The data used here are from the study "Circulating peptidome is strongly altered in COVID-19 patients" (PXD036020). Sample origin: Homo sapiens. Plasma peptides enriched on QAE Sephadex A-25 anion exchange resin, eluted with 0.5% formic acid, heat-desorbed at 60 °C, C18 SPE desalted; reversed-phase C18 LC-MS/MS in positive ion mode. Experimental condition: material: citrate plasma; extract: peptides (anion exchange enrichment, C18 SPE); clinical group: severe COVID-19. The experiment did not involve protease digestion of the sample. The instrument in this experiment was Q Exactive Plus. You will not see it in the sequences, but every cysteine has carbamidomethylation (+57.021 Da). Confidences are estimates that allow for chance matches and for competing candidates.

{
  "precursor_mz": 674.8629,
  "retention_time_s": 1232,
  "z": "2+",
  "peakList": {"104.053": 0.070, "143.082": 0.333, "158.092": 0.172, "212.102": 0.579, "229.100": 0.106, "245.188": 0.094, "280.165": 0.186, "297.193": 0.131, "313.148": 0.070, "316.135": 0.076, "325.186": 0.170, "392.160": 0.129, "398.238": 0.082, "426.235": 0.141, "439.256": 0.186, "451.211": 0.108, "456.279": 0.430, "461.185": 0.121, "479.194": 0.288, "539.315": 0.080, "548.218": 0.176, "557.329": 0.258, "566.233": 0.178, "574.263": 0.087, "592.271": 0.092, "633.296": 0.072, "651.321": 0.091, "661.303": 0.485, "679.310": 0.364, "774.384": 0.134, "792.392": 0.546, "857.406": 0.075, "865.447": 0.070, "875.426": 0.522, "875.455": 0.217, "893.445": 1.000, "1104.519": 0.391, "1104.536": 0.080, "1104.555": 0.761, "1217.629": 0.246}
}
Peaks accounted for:
- imm(M), 104.053
- int. PN, 212.102
- int. PM, 229.100
- y2, 245.188
- int. TPN, 313.148
- b3, 316.135
- int. PNI, 325.186
- int. PMY, 392.160
- int. ITPN, 426.235
- y4-17, 439.256
- y4, 456.279
- b4-18, 461.185
- b4, 479.194
- y5-18, 539.315
- b5-18, 548.218
- y5, 557.329
- b5, 566.233
- int. PMYSI, 592.271
- a6, 651.321
- b6-18, 661.303
- b6, 679.310
- b7-18, 774.384
- b7, 792.392
- a8, 865.447
- b8-18, 875.426
- b8, 893.445
- b10, 1104.536
- b11, 1217.629
Proposed peptides:
1. SPMYSIITPNIL - very strong
Formula: C62H101N13O18S | Explained intensity: 72% | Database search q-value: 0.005 | Source protein: Complement C3 (C3, P01024) | Residues: 23-34 | Organism: Homo sapiens | Neutral mass: 1347.711 Da | Order taken from the database: S1-M3, P9-N10